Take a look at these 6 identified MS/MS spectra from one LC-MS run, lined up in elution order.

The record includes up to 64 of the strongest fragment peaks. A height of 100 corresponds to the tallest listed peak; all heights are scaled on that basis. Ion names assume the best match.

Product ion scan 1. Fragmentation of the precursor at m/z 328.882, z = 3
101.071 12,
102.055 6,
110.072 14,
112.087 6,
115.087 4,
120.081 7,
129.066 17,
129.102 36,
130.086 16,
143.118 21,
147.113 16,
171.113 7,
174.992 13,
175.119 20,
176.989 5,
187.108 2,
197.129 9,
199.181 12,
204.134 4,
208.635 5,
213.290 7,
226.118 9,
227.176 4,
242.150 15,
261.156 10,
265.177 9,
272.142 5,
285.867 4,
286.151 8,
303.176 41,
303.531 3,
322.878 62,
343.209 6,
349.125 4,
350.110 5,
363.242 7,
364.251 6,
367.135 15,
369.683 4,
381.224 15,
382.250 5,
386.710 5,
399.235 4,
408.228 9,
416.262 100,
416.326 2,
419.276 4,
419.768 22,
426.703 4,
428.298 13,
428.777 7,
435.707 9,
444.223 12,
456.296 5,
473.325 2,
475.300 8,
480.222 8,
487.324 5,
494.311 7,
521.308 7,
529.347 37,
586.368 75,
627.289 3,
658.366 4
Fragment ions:
  147.113 y1 +K
  204.134 y2 +G
  473.325 y4 +LR
  428.298 y7++ +LRL
  285.867 y7+++
  399.235 b3 +ELR
  419.768 b7++
  129.102 y1-H2O
  130.086 y1-NH3
  187.108 y2-NH3
  343.209 y3-NH3
  456.296 y4-NH3
  363.242 y6-NH3++
  381.224 b3-H2O
  494.311 b4-H2O
  382.250 b6-H2O++
  102.055 a1
  322.878 p-H2O+++
  112.087 immonium R-NH3
Sequence: ELRLLRGK
Estimated confidence: 99%
Modifications: none
Calculated monoisotopic mass: 983.6240 Da
Share of listed intensity explained: 29%
Protein match: Importin-5 (Ipo5, Q8BKC5)
Residues the ladder does not order: L2-R3, L5-R6

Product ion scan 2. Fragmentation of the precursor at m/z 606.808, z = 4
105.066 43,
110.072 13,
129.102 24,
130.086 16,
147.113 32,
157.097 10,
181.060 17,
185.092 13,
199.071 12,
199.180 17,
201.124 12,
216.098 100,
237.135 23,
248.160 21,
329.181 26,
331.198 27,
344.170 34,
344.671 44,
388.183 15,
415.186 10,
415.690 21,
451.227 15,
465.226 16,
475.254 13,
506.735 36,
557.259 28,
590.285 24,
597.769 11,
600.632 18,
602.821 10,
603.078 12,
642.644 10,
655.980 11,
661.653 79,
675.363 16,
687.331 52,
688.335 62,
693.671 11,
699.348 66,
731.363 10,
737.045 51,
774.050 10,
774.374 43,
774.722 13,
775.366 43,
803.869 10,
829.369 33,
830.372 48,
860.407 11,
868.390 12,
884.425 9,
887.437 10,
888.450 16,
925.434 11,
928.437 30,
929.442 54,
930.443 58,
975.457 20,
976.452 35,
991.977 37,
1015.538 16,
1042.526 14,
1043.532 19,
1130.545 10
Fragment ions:
  147.113 y1 +K
  248.160 y2 +T
  884.425 y14++
  642.644 y16+++ +SA
  991.977 y17++ +G
  661.653 y17+++
  699.348 y18+++ +L
  737.045 y19+++ +L
  216.098 b2 +SQ
  329.181 b3 +L
  129.102 y1-H2O
  130.086 y1-NH3
  199.071 b2-NH3
  1130.545 b20-H2O++
  110.072 immonium H
Sequence: SQLLGSAHEVQRFHRDADETK
Estimated confidence: 90%
Modifications: none
Calculated monoisotopic mass: 2423.1942 Da
Share of listed intensity explained: 31%
Protein match: Spectrin alpha chain, non-erythrocytic 1 (Sptan1, P16546)
Residues the ladder does not order: S1-Q2, S6-A7, H8-E19
Probably mixed in: SPERTEEVLSPDGSPSK, charge 3, m/z 605.63; its peaks: b2 185.092, y3 331.198, y5 475.254, y7 687.331, b7 829.369, b8 928.437

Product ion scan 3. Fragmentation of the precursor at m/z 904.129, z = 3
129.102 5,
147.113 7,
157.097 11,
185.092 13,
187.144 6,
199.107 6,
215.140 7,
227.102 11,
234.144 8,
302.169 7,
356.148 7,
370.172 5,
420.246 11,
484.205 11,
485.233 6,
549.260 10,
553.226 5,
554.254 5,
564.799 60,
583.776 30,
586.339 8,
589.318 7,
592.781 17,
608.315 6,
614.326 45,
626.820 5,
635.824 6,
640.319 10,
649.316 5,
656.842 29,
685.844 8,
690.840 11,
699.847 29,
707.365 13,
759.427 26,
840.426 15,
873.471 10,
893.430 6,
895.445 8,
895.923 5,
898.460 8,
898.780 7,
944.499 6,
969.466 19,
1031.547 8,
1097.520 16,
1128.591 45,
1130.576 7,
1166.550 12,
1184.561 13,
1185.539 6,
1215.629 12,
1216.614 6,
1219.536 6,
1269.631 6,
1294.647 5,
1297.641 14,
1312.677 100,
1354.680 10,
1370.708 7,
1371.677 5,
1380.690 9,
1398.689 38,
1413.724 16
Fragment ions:
  147.113 y1 +K
  234.144 y2 +S
  420.246 y4 +SV
  759.427 y7 +PEI
  873.471 y8 +N
  944.499 y9 +A
  1031.547 y10 +S
  1128.591 y11 +P
  564.799 y11++
  1215.629 y12 +S
  608.315 y12++
  1312.677 y13 +P
  656.842 y13++
  1413.724 y14 +T
  707.365 y14++
  614.326 b6
  840.426 b8 +PE
  969.466 b9 +E
  485.233 b9++
  1097.520 b10 +Q
  549.260 b10++
  1184.561 b11 +S
  592.781 b11++
  1297.641 b12 +L
  1398.689 b13 +T
  699.847 b13++
  129.102 y1-H2O
  370.172 b3-NH3
  1166.550 b11-H2O
  583.776 b11-H2O++
  640.319 b12-H2O++
  1380.690 b13-H2O
  690.840 b13-H2O++
  157.097 int PS-CO
  185.092 int PS
  187.144 int LT-CO
  199.107 int TP
  215.140 int LT
  227.102 int PE
  302.169 int SLT
  356.148 int PEE
  484.205 int PEEQ
  554.254 int PSPSAN
Sequence: TREGGLPEEQSLTPSPSANPEISVSK
Estimated confidence: 90%
Modifications: none
Calculated monoisotopic mass: 2709.3457 Da
Share of listed intensity explained: 85%
Protein match: LIM and calponin homology domains-containing protein 1 (Limch1, Q3UH68)
Residues the ladder does not order: T1-L6, P7-E8, P20-I22, S23-V24

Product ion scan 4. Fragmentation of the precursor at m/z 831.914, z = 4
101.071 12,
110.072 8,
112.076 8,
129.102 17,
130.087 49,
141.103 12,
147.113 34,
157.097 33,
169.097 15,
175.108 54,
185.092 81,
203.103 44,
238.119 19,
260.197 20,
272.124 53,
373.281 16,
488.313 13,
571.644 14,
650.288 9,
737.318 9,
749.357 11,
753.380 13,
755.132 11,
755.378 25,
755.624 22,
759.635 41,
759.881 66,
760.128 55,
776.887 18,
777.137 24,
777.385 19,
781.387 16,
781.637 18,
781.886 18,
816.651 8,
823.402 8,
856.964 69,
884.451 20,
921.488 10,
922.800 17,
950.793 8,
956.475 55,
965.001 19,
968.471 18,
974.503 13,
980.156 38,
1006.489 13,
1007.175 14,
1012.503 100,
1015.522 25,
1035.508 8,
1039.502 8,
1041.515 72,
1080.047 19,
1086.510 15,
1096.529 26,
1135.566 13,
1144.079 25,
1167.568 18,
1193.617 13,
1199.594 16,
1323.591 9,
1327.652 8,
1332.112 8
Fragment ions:
  147.113 y1 +K
  260.197 y2 +L
  373.281 y3 +I
  488.313 y4 +D
  856.964 y15++
  571.644 y15+++
  921.488 y16++ +E
  965.001 y17++ +S
  1015.522 y18++ +T
  1080.047 y19++ +E
  1144.079 y20++ +Q
  1193.617 y21++ +V
  884.451 y24+++ +AGH
  922.800 y25+++ +D
  956.475 y26+++ +T
  980.156 y27+++ +A
  1012.503 y28+++ +P
  759.635 y28++++
  1041.515 y29+++ +S
  781.387 y29++++
  203.103 b2 +TT
  129.102 y1-H2O
  130.087 y1-NH3
  1135.566 y20-NH3++
  185.092 b2-H2O
  272.124 b3-H2O
  175.108 a2
  141.103 int PA-CO
  169.097 int PA
  101.071 immonium Q
  110.072 immonium H
  759.881 y28++++ 13C
  760.128 y28++++ 13C2
  781.637 y29++++ 13C
  781.886 y29++++ 13C2
Sequence: TTSPATDAGHVQETSEPSLQALESRQDDILK
Estimated confidence: 99%
Modifications: none
Calculated monoisotopic mass: 3323.6117 Da
Share of listed intensity explained: 73%
Protein match: Aminoacyl tRNA synthase complex-interacting multifunctional protein 2 (Aimp2, Q8R010)
Residues the ladder does not order: A8-H10, P17-D27

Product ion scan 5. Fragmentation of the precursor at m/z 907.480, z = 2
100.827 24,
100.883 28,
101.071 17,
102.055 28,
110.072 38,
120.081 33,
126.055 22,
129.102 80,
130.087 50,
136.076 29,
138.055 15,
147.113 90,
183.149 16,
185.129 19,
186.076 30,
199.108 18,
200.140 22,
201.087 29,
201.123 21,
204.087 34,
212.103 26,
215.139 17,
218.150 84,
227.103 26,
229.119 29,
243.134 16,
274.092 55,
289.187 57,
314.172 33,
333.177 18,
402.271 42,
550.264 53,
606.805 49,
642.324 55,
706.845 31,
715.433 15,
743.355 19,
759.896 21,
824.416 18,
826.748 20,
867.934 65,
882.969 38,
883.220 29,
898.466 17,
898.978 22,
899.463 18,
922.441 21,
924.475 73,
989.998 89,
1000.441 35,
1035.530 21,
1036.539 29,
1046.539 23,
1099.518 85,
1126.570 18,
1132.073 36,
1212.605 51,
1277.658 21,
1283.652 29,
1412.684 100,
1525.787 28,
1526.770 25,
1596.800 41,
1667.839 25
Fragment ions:
  147.113 y1 +K
  218.150 y2 +A
  289.187 y3 +A
  402.271 y4 +L
  715.433 y7 +LAE
  743.355 b6
  1000.441 b8 +QE
  1099.518 b9 +V
  550.264 b9++
  1212.605 b10 +L
  606.805 b10++
  1283.652 b11 +A
  642.324 b11++
  1412.684 b12 +E
  706.845 b12++
  1596.800 b14 +LA
  1667.839 b15 +A
  129.102 y1-H2O
  130.087 y1-NH3
  200.140 y2-H2O
  201.123 y2-NH3
  898.466 p-H2O++
  185.129 int LA
  201.087 int AE
  215.139 int EL-CO
  229.119 int EV
  243.134 int EL
  314.172 int LAE
  101.071 immonium Q
  102.055 immonium E
  120.081 immonium F
Sequence: [Gln->pyro-Glu]-QFQAERQEVLAELAAK
Estimated confidence: 99%
Modifications: cyclisation to pyroglutamate on the N-terminus
Calculated monoisotopic mass: 1812.9370 Da
Share of listed intensity explained: 56%
Protein match: Alanine aminotransferase 1 (Gpt, Q8QZR5)
Residues the ladder does not order: Q1-R6, Q7-E8

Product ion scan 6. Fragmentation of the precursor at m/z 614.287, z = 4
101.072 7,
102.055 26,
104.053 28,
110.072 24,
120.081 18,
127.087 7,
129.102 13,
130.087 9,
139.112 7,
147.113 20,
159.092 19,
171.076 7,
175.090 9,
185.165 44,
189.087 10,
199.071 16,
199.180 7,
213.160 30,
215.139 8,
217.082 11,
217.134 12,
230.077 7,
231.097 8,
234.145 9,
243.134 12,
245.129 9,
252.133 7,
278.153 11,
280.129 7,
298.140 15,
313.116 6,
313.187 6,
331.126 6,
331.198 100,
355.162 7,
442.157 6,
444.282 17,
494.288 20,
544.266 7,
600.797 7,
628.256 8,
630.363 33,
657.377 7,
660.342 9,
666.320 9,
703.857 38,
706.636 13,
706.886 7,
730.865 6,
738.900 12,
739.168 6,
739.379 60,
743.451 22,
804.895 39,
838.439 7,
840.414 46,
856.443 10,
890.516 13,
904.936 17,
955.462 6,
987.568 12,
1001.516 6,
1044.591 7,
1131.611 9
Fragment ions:
  147.113 y1 +K
  278.153 y2 +M
  660.342 y11++
  703.857 y12++ +S
  739.379 y13++ +A
  804.895 y14++ +M
  840.414 y15++ +A
  904.936 y16++ +E
  955.462 y17++ +T
  217.082 b2 +ES
  129.102 y1-H2O
  130.087 y1-NH3
  730.865 y13-NH3++
  199.071 b2-H2O
  298.140 b3-H2O
  355.162 b4-H2O
  628.256 b7-H2O
  102.055 a1
  189.087 a2
  230.077 int GGD
  231.097 int TE
  331.126 int GGDT
  104.053 immonium M
  110.072 immonium H
  120.081 immonium F
Sequence: ESVGGDTEAMASALRNCFSHLMK
Estimated confidence: 90%
Modifications: none
Calculated monoisotopic mass: 2453.1138 Da
Share of listed intensity explained: 46%
Protein match: Mannose-6-phosphate isomerase (Mpi, Q924M7)
Residues the ladder does not order: E1-S2, V3-D6, A13-L21

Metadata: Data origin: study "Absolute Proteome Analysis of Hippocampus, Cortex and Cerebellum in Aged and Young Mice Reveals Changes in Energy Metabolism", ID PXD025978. Organism of origin: Mus musculus. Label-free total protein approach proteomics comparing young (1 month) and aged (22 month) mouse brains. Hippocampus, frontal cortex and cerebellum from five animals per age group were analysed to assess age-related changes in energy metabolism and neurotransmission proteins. Conditions of this sample: strain: C57BL/10J; extract: SDS lysate, MED FASP LysC and trypsin digest. Protease for the digest: trypsin. Instrument: Q Exactive HF, HCD.